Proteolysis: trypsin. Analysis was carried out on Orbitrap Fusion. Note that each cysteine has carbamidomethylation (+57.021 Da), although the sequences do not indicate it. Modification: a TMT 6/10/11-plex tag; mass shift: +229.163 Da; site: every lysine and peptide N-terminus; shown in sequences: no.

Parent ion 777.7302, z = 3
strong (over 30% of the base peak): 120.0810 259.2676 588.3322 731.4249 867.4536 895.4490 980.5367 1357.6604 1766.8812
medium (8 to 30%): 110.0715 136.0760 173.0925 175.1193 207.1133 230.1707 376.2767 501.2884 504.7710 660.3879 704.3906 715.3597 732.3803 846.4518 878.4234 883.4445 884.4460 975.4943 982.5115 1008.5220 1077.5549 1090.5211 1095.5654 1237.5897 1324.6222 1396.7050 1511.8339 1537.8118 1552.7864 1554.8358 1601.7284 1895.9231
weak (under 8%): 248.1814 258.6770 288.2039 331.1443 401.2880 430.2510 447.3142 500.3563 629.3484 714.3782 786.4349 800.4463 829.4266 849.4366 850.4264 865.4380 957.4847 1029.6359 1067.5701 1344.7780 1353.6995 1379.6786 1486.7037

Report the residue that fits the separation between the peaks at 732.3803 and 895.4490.
Observed difference: 163.0687. Matching residue: tyrosine (Y). Residue mass: 163.0633.

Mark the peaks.
y1 +R at 175.1193 | y2 +I at 288.2039 | y3 +I at 401.2880 | y4 +V at 500.3563 | y5 +C at 660.3879 | y6 +A at 731.4249 | b3 +RSD at 588.3322 | b5 +GS at 732.3803 | b6 +Y at 895.4490 | b7++ +I at 504.7710 | b8 +S at 1095.5654 | b10 +FD at 1357.6604 | b11 +E at 1486.7037 | y8-NH3 at 957.4847 | b5-H2O at 714.3782 | b5-NH3 at 715.3597 | b6-NH3 at 878.4234 | b8-H2O at 1077.5549 | a5 at 704.3906 | a6 at 867.4536 | a8 at 1067.5701 | internal ACV at 331.1443 | F immonium at 120.0810 | Y immonium at 136.0760 | intact tag at 230.1707

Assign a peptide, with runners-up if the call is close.
RSDGSYISFDENACVIIR - 90%